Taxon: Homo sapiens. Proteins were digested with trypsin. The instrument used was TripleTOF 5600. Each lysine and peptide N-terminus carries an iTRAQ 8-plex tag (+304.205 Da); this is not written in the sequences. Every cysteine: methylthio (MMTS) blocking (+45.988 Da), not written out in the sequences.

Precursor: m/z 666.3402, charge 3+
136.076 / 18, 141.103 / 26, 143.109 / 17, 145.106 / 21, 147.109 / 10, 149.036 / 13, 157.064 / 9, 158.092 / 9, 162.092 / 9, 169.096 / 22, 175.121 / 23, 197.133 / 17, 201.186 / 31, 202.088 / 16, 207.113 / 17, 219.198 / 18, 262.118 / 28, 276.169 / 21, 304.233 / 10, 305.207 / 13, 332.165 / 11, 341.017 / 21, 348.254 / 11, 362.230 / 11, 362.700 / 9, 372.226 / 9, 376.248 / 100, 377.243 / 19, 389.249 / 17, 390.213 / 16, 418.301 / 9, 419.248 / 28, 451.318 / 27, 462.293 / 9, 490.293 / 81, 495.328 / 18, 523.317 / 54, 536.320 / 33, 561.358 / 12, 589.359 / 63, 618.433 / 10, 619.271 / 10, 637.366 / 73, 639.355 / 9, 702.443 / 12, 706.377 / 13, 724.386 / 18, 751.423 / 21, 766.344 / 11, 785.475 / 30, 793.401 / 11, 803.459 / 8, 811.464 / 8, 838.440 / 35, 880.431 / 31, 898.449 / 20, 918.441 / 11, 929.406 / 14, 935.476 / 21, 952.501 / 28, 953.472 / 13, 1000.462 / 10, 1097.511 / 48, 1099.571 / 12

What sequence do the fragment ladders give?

Given a precursor m/z of 666.3402 and a charge of 3+, the neutral mass equals 1995.999 Da.

y fragments, read from the C-terminus, starting with one water and one proton (19.018):
y1 175.121: +156.103 = R
y2 276.169: +101.048 = T
y3 389.249: +113.080 = L/I
y4 536.320: +147.071 = F
y6 751.423: +215.103 = tentatively N + T, or Q + S, order unknown
y7 838.440: +87.017 = S
y8 952.501: +114.061 = N
y9 1099.571: +147.070 = F
From the last y ion to the whole peptide (MH+): 897.44 = residues left unassigned

We read the b series from the N-terminus, starting from a proton (1.007):
b1 376.248: +375.241 = A with the terminal +304.21
b2 523.317: +147.069 = F
b3 637.366: +114.049 = N
b4 724.386: +87.020 = S
b6 898.449: +174.063 = maybe S + S

Sequence with mass gaps: AFNS(174.063 Da)FNS(215.103 Da)FLTR. Each L may be isoleucine.

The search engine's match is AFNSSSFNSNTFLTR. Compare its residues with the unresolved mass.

174.063 Da is SS, whose residues add up to 174.064.
215.103 Da is NT, whose residues add up to 215.091.
Whole peptide: calculated 1995.996 Da, measured 1995.999.

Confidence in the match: confident
Assignments:
y1-NH3	158.092
y1	175.121
internal-FN	262.118
y2	276.169
a1	348.254
y3-NH3	372.226
b1	376.248
y3	389.249
a2	495.328
b2	523.317
y4	536.320
b3	637.366
b4-H2O	706.377
b4	724.386
y6	751.423
b5-H2O	793.401
y7	838.440
b6-H2O	880.431
b6	898.449
y8-NH3	935.476
y8	952.501
y9	1099.571